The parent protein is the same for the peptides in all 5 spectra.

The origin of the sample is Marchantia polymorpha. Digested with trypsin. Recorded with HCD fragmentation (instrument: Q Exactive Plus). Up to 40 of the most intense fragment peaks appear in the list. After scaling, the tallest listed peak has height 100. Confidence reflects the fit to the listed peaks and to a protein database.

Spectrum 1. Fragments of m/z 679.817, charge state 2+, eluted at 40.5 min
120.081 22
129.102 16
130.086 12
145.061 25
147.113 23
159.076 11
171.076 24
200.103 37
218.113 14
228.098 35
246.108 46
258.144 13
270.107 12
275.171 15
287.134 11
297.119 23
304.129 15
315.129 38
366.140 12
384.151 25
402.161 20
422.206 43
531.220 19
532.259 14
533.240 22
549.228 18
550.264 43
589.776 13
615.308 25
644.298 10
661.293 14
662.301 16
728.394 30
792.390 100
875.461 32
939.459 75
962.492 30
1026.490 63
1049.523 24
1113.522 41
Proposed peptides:
1. SGTSSFLEQM[+15.9949]QK, probability 0.99
Peak identities: 792.390 y6+, 939.459 y7+, 1026.490 y8+, 246.108 b3+, 422.206 y3+, 550.264 y4+, 1113.522 y9+, 315.129 b4-H2O+, 228.098 b3-H2O+, 875.461 y7-CH4SO+, 962.492 y8-CH4SO+, 728.394 y6-CH4SO+, 145.061 b2+, 615.308 y5-CH4SO+, 1049.523 y9-CH4SO+, 147.113 y1+, 120.081 immonium F, 533.240 y4-NH3+, 402.161 b5-H2O+, 549.228 b6-H2O+, 129.102 y1-H2O+, 275.171 y2+, 218.113 a3+, 661.293 y5-H2O+, 258.144 y2-NH3+, 130.086 y1-NH3+, 159.076 GT internal

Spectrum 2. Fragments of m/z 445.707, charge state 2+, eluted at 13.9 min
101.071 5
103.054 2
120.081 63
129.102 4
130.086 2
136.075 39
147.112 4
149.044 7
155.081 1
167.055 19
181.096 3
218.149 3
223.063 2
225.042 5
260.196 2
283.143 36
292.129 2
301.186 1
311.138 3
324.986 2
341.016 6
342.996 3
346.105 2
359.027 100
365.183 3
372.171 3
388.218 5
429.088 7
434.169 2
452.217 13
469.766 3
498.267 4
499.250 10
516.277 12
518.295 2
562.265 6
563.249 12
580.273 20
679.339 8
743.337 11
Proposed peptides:
1. FYQSM[+15.9949]AK, probability 0.99
Peak identities: 120.081 immonium F, 136.075 immonium Y, 283.143 a2+, 580.273 y5+, 452.217 y4+, 563.249 y5-NH3+, 516.277 y5-CH4SO+, 743.337 y6+, 679.339 y6-CH4SO+, 562.265 y5-H2O+, 388.218 y4-CH4SO+, 101.071 immonium Q, 129.102 y1-H2O+, 147.112 y1+, 311.138 b2+, 372.171 y6++, 365.183 y3+, 218.149 y2+, 292.129 YQ internal, 130.086 y1-NH3+, 434.169 QSM[+15.9949]A internal, 301.186 y3-CH4SO+

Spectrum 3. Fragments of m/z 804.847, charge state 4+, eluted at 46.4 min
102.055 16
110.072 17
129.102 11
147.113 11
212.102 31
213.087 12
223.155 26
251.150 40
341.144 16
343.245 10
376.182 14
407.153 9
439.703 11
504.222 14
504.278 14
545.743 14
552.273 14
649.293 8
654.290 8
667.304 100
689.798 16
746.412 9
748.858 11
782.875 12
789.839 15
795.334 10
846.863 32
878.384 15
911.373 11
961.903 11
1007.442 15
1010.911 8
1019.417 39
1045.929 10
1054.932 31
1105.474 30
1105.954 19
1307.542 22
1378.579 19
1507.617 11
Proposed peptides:
1. HIATEDPNETADTENAEASDDEDEIKNDK, probability 0.99
Peak identities: 667.304 b6+, 251.150 b2+, 1019.417 y18++, 846.863 y15++, 212.102 PN internal, 1054.932 y19++, 1105.474 y20++, 223.155 a2+, 1307.542 y11+, 1378.579 y12+, 110.072 immonium H, 341.144 PNE internal, 102.055 immonium E, 689.798 y12++, 789.839 y14++, 1007.442 b9+, 878.384 b8+, 376.182 y3+, 552.273 b5+, 504.278 y4+, 504.222 b9++, 545.743 b10-H2O++, 213.087 DP internal, 1507.617 y13+, 911.373 y16++, 129.102 y1-H2O+, 147.113 y1+, 439.703 b8++, 961.903 y17++, 1045.929 y19-H2O++, 746.412 y6+, 1010.911 y18-NH3++, 649.293 b6-H2O+, 654.290 y11++

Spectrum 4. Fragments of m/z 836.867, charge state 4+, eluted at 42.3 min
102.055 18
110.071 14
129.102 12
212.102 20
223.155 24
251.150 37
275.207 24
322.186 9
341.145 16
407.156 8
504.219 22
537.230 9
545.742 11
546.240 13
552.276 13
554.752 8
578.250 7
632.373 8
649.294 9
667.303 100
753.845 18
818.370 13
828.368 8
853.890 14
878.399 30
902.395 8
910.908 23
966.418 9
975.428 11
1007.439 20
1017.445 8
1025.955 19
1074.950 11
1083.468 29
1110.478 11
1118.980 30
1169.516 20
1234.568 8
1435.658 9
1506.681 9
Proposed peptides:
1. HIATEDPNETADTENAEASDDEDEIKNDKK, probability 0.99
Peak identities: 667.303 b6+, 251.150 b2+, 1118.980 y20++, 878.399 b8+, 1083.468 y19++, 223.155 a2+, 275.207 y2+, 910.908 y16++, 504.219 b9++, 1169.516 y21++, 212.102 PN internal, 1007.439 b9+, 1025.955 y18++, 102.055 immonium E, 753.845 y13++, 341.145 PNE internal, 110.071 immonium H, 853.890 y15++, 552.276 b5+, 818.370 y14++, 546.240 b10-NH3++, 129.102 y1-H2O+, 1074.950 y19-NH3++, 975.428 y17++, 545.742 b10-H2O++, 1110.478 y20-NH3++, 1435.658 y12+, 649.294 b6-H2O+, 1506.681 y13+, 322.186 b3+, 966.418 y17-H2O++, 632.373 y5+, 902.395 y16-NH3++, 554.752 b10++, 1017.445 y18-NH3++

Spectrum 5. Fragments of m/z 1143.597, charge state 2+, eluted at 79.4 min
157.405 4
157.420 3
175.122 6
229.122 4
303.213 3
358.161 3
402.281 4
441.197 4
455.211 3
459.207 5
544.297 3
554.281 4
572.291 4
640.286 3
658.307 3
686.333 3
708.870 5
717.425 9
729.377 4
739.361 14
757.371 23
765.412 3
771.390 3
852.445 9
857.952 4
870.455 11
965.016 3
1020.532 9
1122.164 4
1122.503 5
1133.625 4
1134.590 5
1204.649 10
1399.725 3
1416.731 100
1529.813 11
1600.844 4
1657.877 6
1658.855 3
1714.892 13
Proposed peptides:
1. VEETLGGAIPDALSTDSEVVKR, probability 0.99
Peak identities: 1416.731 y13+, 757.371 b8+, 739.361 b8-H2O+, 1714.892 y17+, 870.455 b9+, 1529.813 y14+, 1204.649 y11+, 1020.532 y9+, 852.445 b9-H2O+, 717.425 y6+, 1657.877 y16+, 459.207 b4+, 1134.590 prec-H2O++, 708.870 y13++, 441.197 b4-H2O+, 554.281 b5-H2O+, 572.291 b5+, 729.377 a8+, 857.952 y17++, 1133.625 y10+, 402.281 y3+, 1600.844 y15+, 358.161 b3+, 303.213 y2+, 686.333 b7+, 765.412 y14++, 965.016 y19++, 544.297 a5+

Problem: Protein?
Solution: Endoplasmin homolog (AXG93_4324s1130, A0A176VZX9).

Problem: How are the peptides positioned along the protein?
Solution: VEETLGGAIPDALSTDSEVVKR (45-66), SGTSSFLEQMQK (178-189), FYQSMAK (367-373), HIATEDPNETADTENAEASDDEDEIKNDK (484-512), HIATEDPNETADTENAEASDDEDEIKNDKK (484-513).

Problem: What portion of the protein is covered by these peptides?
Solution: 8% of the sequence (71 out of 844 residues).